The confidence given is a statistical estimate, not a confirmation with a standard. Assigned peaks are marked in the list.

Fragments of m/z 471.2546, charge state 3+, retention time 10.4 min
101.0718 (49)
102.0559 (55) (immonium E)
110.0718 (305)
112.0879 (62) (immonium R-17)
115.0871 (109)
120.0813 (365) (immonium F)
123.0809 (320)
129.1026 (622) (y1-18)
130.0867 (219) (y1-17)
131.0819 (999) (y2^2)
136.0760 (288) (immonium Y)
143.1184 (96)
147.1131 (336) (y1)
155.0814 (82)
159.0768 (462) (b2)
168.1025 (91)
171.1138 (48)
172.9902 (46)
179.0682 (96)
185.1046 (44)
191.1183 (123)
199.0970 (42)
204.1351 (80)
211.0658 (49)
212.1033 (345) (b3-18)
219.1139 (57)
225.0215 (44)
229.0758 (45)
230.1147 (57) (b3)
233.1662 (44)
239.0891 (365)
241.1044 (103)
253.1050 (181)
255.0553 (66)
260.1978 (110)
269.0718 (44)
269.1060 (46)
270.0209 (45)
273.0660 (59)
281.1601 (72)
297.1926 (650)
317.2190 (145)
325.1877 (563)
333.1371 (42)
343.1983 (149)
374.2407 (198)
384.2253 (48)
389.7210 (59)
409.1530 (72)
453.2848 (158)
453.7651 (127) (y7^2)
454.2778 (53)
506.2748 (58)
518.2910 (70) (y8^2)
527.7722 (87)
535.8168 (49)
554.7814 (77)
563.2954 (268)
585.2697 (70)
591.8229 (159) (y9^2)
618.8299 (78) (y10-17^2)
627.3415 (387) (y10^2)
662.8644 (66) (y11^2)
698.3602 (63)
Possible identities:
#1 SAAFEARYVRNK (prob. 0.99)
Chemical formula: C62H98N20O18; Share of listed intensity explained: 45%; Backbone bonds with an ion: 7 of 11; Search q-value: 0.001; From protein: HEAT repeat domain-containing protein (NITMOv2_2409, A0A0K2GD76); Species: Nitrospira moscoviensis; Observed mass: 1410.742 Da

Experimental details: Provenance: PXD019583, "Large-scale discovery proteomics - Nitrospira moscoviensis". The sample comes from Nitrospira moscoviensis. Sample conditions: strain: M-1; genome: NZ_CP011801.1; material: cells; medium: NOB mineral salts medium with nitrite; setting: membrane bioreactor, steady state; extract: membrane protein fraction (DDM solubilised). Proteolysis was carried out with trypsin. These spectra were measured on Q Exactive.